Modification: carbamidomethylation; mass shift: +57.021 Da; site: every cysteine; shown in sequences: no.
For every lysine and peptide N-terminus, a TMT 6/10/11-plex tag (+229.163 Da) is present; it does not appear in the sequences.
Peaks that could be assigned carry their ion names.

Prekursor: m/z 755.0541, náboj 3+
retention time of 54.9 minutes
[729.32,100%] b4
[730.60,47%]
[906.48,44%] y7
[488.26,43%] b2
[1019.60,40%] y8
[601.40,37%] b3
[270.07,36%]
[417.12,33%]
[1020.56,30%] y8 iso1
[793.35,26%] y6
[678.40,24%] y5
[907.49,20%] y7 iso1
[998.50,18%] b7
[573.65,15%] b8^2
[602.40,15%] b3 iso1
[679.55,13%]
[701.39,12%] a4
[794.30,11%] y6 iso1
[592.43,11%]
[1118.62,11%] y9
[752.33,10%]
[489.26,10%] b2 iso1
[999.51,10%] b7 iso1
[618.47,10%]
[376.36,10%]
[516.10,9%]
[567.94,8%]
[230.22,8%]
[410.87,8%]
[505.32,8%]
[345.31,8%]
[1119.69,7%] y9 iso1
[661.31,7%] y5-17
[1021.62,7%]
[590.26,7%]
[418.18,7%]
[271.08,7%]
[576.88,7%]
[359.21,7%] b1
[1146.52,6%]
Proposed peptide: EEIQPGDM(ox)VIIDQFIDR
Assignment confidence: 0.99
Modifications: oxidation on M8; Molecular formula: C96[13C]4H160N23[15N]O33S; Calculated monoisotopic mass: 2262.1405 Da; Intensity explained: 65%; Backbone bonds with an ion: 10 of 16; Protein match: S-methyl-5'-thioadenosine phosphorylase (Mtap, Q9CQ65); Position in protein: 100-116; Protein's organism: Mus musculus; Stretches of unproven order: P5-D7, Q13-R17

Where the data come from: The sample under study is from Mus musculus. Protease used: trypsin. The instrument was Orbitrap Eclipse. Fragment m/z values are accurate only to about 0.5.